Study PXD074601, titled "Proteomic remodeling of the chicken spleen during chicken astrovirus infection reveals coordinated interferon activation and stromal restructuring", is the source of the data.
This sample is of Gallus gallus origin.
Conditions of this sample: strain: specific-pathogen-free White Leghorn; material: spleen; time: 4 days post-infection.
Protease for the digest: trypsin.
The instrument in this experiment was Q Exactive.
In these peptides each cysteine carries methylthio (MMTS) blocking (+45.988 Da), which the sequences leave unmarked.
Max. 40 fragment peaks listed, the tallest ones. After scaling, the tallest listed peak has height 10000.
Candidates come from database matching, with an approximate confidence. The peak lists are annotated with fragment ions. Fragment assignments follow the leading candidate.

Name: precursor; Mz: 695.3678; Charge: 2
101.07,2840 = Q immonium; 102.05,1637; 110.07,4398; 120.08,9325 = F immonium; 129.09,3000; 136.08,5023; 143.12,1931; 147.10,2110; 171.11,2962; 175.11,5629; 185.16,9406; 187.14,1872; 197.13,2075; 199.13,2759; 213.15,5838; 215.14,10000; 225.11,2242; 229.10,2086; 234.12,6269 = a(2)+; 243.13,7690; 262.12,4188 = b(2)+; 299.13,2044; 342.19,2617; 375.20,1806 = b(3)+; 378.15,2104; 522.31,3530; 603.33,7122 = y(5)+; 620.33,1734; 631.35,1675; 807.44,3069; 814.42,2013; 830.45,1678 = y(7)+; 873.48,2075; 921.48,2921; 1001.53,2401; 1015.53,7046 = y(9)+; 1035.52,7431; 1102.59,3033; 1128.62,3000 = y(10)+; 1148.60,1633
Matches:
1. NFLGQQVPFPSR | 90%
Mods: none | Calculated monoisotopic mass: 1388.7201 Da | Explained intensity: 28% | Cleavages seen: 4 of 11 | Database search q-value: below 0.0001 | Organism: Gallus gallus | Neutral mass: 1388.721 Da
Likely interfering peptide: VLELLTSSHTQLETLQNR [z=3] - 631.35 [y(5)+], 873.48 [y(7)+], 1001.53 [y(8)+], 1102.59 [y(9)+]